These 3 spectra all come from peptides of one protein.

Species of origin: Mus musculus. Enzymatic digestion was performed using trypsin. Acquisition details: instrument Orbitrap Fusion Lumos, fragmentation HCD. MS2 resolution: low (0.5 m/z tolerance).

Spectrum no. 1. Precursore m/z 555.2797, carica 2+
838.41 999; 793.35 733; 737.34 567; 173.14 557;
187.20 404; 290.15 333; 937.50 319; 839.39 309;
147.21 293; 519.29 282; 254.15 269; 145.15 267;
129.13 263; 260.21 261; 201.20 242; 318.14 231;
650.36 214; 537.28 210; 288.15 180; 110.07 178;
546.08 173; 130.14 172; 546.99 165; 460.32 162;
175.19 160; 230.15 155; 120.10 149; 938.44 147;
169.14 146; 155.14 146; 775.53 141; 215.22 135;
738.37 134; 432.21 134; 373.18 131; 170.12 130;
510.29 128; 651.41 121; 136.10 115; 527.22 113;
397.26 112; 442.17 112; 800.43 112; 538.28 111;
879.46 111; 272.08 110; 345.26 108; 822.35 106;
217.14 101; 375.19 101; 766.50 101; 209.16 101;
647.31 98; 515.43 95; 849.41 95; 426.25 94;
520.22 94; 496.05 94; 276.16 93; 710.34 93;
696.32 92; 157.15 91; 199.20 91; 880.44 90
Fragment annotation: y(8) at 838.41; y(7) at 737.34; b(2) at 173.14; y(9) at 937.50; y(8) isotope at 839.39; y(1) at 147.21; y(5) at 519.29; b(3)-H2O at 254.15; a(2) at 145.15; y(1)-H2O at 129.13; y(2) at 260.21; y(6) at 650.36; b(5) at 460.32; y(9) isotope at 938.44; b(2)-H2O at 155.14; y(7) isotope at 738.37; y(4) at 432.21; b(4) at 373.18; y(6) isotope at 651.41; b(5)-H2O at 442.17; b(3) at 272.08; a(4) at 345.26; y(3) at 375.19; y(5) isotope at 520.22
Likeliest peptide: ATVTSMSGDLK
Assignment confidence: very high

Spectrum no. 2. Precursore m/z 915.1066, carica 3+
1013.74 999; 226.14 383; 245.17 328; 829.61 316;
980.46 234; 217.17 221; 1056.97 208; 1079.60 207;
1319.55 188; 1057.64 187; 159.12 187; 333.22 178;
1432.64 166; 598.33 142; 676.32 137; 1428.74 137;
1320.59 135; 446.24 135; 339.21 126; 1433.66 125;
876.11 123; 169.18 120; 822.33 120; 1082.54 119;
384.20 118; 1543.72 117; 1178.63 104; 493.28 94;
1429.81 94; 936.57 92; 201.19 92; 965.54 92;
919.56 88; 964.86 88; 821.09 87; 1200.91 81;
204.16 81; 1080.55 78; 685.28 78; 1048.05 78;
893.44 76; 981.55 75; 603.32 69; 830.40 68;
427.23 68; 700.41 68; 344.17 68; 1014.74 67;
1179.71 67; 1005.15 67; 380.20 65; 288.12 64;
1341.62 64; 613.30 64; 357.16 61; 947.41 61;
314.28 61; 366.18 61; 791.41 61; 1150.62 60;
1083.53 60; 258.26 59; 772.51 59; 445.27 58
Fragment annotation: y(19)^2+ at 1013.74; b(2) at 245.17; y(8) at 980.46; a(2) at 217.17; y(20)^2+ at 1056.97; y(9) at 1079.60; imm. W at 159.12; y(19)^3+ at 676.32; y(12) at 1428.74; y(6) or y(14)^2+ at 822.33; y(13) at 1543.72; y(10) at 1178.63; y(12) isotope at 1429.81; y(17)^2+ at 936.57; y(18)^2+ at 964.86; y(22)^2+ at 1200.91; y(9) isotope at 1080.55; y(20)-H2O^2+ at 1048.05; y(7) at 893.44; y(8) isotope at 981.55; a(5) at 603.32; b(4)-H2O at 427.23; b(6)-H2O at 700.41; b(3) at 344.17; y(10) isotope at 1179.71; y(11) at 1341.62; b(5)-H2O at 613.30; y(2)-H2O at 258.26; y(13)^2+ at 772.51; b(4) at 445.27
Likeliest peptide: LMVTWSPGGGDVDSYVVSAFRQDEK
Assignment confidence: very high

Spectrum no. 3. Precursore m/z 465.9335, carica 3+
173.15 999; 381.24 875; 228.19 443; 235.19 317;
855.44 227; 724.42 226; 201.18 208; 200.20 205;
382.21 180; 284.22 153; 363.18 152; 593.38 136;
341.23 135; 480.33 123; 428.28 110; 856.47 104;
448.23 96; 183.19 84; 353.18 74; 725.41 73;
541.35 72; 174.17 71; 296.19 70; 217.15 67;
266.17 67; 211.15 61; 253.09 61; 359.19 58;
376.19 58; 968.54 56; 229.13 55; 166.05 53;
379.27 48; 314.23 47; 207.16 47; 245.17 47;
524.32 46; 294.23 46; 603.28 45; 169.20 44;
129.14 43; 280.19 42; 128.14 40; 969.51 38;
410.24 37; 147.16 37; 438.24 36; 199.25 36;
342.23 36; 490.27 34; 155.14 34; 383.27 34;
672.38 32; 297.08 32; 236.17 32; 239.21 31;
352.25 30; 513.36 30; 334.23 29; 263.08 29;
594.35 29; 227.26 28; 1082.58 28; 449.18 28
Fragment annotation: a(2) at 173.15; y(3) at 381.24; y(7) at 855.44; y(6) at 724.42; b(2) at 201.18; y(3) isotope at 382.21; y(2) at 284.22; y(6)^2+ or y(3)-H2O at 363.18; y(5) at 593.38; y(4) at 480.33; b(4) or y(7)^2+ at 428.28; y(7) isotope at 856.47; b(2)-H2O at 183.19; y(6) isotope at 725.41; b(5) at 541.35; b(3)-H2O at 296.19; y(2)-H2O at 266.17; y(8) at 968.54; b(3) at 314.23; b(5)-NH3 at 524.32; y(1)-H2O at 129.14; y(8) isotope at 969.51; b(4)-H2O at 410.24; y(1) at 147.16; b(6) at 672.38; a(5) at 513.36; y(5) isotope at 594.35; y(9) at 1082.58
Likeliest peptide: SLLNIMMLVPHK
Assignment confidence: very high

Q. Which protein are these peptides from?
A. Receptor-type tyrosine-protein phosphatase beta (Ptprb, B2RU80).